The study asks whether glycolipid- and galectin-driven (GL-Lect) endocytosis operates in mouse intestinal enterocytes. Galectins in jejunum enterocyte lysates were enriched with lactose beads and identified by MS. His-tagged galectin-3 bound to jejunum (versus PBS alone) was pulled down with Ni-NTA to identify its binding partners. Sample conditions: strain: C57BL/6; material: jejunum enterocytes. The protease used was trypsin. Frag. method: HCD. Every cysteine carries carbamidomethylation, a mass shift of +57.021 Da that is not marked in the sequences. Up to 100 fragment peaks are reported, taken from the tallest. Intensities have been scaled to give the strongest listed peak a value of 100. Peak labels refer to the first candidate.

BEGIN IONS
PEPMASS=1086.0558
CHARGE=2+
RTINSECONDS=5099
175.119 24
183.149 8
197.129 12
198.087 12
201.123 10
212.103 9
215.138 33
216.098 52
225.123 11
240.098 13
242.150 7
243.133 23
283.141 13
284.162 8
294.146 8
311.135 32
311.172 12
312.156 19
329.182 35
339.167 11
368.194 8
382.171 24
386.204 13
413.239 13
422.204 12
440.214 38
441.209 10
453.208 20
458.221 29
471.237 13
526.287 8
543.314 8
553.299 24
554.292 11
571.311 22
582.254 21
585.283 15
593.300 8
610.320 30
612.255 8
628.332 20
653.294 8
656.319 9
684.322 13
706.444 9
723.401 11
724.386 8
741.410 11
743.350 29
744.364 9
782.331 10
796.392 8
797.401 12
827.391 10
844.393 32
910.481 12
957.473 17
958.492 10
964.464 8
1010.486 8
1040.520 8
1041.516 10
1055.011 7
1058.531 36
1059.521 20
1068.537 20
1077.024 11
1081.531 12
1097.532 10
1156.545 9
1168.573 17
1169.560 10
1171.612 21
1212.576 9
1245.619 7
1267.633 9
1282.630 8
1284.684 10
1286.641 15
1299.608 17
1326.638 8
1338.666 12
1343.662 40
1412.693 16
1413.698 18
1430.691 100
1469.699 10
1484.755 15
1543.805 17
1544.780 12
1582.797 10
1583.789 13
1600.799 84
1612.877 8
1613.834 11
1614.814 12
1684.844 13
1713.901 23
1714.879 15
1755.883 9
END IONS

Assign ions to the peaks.
y4+	471.237
y5+	585.283
y6+	656.319
y7+	743.350
y8+	844.393
y9+	957.473
y10+	1058.531
y11+	1171.612
y12+	1286.641
y13+	1343.662
y14+	1430.691
y15+	1543.805
y16+	1600.799
y17+	1713.901
b2+	243.133
b4+	458.221
b5+	571.311
b6+	628.332
b7+	741.410
y10-H2O+	1040.520
y10-NH3+	1041.516
y13-NH3+	1326.638
y14-H2O+	1412.693
y16-H2O+	1582.797
y16-NH3+	1583.789
b2-H2O+	225.123
b3-H2O+	312.156
b4-H2O+	440.214
b5-H2O+	553.299
b5-NH3+	554.292
b6-H2O+	610.320
b7-H2O+	723.401
b7-NH3+	724.386
a2+	215.138
a5+	543.314
internal SQ-H2O	198.087
internal IS	201.123
internal SQ	216.098
internal QL	242.150
internal ISQ-H2O	311.172
internal ISQ	329.182
internal SQLG	386.204
y14-H2O+ 13C	1413.698

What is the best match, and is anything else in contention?
EISQLGISGDITLTSANHAMI, secure, 99%

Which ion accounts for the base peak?
m/z 1430.691 is identified as y14+, representing the last 14 residues (SGDITLTSANHAMI), charge 1+.

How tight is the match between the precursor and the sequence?
The error is +1.4 ppm relative to the theoretical m/z of 1086.0543.

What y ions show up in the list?
y4, y5, y6, y7, y8, y9, y10, y11, y12, y13, y14, y15, y16 and y17.